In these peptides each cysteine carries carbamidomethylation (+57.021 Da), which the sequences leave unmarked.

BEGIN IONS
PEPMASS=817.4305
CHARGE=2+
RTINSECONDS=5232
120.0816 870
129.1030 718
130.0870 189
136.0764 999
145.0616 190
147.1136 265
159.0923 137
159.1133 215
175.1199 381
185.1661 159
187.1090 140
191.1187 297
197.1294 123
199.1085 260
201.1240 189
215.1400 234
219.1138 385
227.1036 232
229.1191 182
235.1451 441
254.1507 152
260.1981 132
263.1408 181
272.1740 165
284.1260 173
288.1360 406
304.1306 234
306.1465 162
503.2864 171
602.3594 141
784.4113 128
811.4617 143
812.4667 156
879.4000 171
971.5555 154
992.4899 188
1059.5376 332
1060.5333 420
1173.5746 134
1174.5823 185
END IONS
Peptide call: FASVEEANALVNEIK - 99%
Modifications: none
Chemical formula: C72H116N18O25
Theoretical neutral mass: 1632.8359 Da
Share of listed intensity explained: 37%
Cleavages seen: 7 of 14
From protein: Uncharacterized protein (KsCSTR_14590, Q1Q1C8)
Residues the ladder does not order: F1-A2, V4-E6, A7-L10, N12-E13
What each peak is: 120.08 = immonium F, 129.10 = y1-H2O, 130.09 = y1-NH3, 147.11 = y1, 191.12 = a2, 219.11 = b2, 260.20 = y2, 288.14 = b3-H2O, 306.15 = b3, 503.29 = y4, 602.36 = y5, 971.56 = y9

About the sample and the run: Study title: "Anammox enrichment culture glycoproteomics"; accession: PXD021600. The study's record names Candidatus Kuenenia stuttgartensis and Candidatus Brocadia sapporoensis. Bead-beating lysis, TCA precipitation, reduction/alkylation, trypsin digestion, HLB desalting, optional ZIC glycopeptide enrichment or in-gel digestion; nanoLC C18 on Q Exactive Plus, DDA top10 (MS2 17K or 140K resolution). The digestion used trypsin. These are HCD spectra.